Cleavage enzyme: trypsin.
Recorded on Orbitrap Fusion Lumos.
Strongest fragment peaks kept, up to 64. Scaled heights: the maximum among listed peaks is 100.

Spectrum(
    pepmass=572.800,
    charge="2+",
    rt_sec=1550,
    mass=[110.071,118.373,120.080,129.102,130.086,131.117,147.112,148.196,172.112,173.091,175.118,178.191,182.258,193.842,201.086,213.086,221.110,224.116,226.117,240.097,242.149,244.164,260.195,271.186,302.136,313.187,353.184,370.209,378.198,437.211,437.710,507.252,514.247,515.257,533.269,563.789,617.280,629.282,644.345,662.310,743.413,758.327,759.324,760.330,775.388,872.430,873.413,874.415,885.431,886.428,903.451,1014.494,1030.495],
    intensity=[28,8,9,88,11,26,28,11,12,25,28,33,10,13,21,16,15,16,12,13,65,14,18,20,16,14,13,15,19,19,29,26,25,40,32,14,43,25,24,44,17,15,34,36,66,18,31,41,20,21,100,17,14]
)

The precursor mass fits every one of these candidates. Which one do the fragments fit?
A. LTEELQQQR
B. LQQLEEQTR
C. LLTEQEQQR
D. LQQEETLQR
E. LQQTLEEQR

The answer is LQQLEEQTR, option B. For the b and y ions, the match counts are 1 for A, 7 for B, 1 for C, 5 for D and 5 for E.

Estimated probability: 99%
Marked peaks: 175.118 y1; 533.269 y4; 662.310 y5; 775.388 y6; 903.451 y7; 242.149 b2; 370.209 b3; 515.257 y4-H2O; 885.431 y7-H2O; 886.428 y7-NH3; 1014.494 y8-NH3; 507.252 y8-H2O²⁺; 353.184 b3-NH3; 563.789 p-H2O²⁺